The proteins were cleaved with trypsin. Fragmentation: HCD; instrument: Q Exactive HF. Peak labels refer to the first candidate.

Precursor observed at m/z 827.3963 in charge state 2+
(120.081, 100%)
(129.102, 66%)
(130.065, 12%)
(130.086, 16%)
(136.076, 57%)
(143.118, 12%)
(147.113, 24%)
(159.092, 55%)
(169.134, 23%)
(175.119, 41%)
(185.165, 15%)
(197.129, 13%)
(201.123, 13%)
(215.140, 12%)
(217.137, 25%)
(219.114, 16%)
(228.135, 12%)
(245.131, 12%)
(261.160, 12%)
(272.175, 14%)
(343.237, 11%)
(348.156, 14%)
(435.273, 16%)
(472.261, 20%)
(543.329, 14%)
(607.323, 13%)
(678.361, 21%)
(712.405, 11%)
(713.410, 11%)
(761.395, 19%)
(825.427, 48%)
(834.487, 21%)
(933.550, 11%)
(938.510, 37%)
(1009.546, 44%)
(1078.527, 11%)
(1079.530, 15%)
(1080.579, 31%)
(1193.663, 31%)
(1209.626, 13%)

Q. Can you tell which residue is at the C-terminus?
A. That is arginine (R).

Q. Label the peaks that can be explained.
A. 175.119 -> y1, 435.273 -> y3, 607.323 -> y5, 678.361 -> y6, 825.427 -> y7, 938.510 -> y8, 1009.546 -> y9, 1080.579 -> y10, 1209.626 -> y11, 120.081 -> imm(F)

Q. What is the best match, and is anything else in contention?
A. {"GGTGGDEAAIFAGDLFR": 0.99}

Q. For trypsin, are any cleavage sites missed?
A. No, none.